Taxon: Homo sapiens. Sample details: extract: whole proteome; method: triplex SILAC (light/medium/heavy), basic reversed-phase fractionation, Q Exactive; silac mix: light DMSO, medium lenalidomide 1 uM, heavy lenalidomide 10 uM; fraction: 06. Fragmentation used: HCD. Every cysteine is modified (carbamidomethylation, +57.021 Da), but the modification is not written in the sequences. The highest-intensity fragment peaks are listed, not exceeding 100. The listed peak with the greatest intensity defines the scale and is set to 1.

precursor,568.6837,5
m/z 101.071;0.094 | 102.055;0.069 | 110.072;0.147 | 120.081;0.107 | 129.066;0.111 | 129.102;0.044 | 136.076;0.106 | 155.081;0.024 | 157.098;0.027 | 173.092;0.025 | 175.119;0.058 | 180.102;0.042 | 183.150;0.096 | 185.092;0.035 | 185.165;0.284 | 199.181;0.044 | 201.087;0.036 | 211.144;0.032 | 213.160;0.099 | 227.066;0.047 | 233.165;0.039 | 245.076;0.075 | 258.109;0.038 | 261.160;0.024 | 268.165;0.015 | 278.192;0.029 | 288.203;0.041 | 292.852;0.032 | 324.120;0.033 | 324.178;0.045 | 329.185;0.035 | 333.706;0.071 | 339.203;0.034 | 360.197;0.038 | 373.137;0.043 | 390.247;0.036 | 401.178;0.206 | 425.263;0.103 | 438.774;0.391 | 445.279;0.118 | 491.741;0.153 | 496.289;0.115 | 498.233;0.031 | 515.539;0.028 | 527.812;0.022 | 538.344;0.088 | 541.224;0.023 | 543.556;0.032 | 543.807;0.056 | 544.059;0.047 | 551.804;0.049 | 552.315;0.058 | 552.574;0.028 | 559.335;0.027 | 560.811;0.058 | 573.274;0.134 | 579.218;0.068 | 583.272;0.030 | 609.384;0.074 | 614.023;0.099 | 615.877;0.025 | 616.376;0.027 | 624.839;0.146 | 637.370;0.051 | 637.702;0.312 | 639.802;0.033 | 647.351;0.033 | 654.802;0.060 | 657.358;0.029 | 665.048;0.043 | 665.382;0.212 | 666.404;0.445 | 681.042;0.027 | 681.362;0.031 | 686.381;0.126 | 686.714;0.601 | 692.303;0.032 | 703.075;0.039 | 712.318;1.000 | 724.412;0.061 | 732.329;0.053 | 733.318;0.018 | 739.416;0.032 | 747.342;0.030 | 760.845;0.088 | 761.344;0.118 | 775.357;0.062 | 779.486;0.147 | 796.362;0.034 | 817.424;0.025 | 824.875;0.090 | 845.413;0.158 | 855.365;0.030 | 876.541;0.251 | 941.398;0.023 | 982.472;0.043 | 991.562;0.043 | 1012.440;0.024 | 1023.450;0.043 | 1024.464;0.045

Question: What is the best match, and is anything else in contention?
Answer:
#1 REDPAYLHYYDPAGAEDPLGAIHLR (confidence 0.99)

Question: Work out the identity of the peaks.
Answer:
m/z 101.07: int(AG-CO)
m/z 102.06: Imm-E
m/z 110.07: Imm-H
m/z 129.07: int(AG)
m/z 136.08: Imm-Y
m/z 173.09: int(AE-CO)
m/z 175.12: y1
m/z 183.15: int(PL-CO)
m/z 201.09: int(AE)
m/z 211.14: int(PL)
m/z 227.07: int(ED-H2O)
m/z 245.08: int(ED)
m/z 258.11: int(GAE)
m/z 268.17: int(PLG)
m/z 288.20: y2
m/z 292.85: y8^3+
m/z 333.71: y6^2+
m/z 339.20: int(PLGA)
m/z 373.14: int(GAED)
m/z 390.25: y7^2+
m/z 401.18: b3
m/z 425.26: y3
m/z 438.77: y8^2+
m/z 491.74: b8^2+
m/z 496.29: y9^2+
m/z 498.23: b4
m/z 538.34: y4
m/z 541.22: int(PAGAED)
m/z 551.80: y10-H2O^2+
m/z 560.81: y10^2+
m/z 573.27: b9^2+
m/z 579.22: int(HYYD)
m/z 609.38: y5
m/z 624.84: y12^2+
m/z 654.80: b10^2+
m/z 666.40: y6
m/z 712.32: b11^2+
m/z 732.33: b6
m/z 760.85: b12^2+
m/z 761.34: b12^2+ isotope
m/z 779.49: y7
m/z 796.36: b13^2+
m/z 817.42: a7
m/z 824.88: b14^2+
m/z 845.41: b7
m/z 876.54: y8
m/z 982.47: b8
m/z 991.56: y9

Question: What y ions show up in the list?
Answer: y1, y2, y3, y4, y5, y6, y7, y8, y9, y10 and y12.

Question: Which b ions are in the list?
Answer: b3, b4, b6, b7, b8, b9, b10, b11, b12, b13 and b14.

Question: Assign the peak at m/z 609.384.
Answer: The signal at m/z 609.384 corresponds to y5, namely the last 5 residues (AIHLR), charge 1+.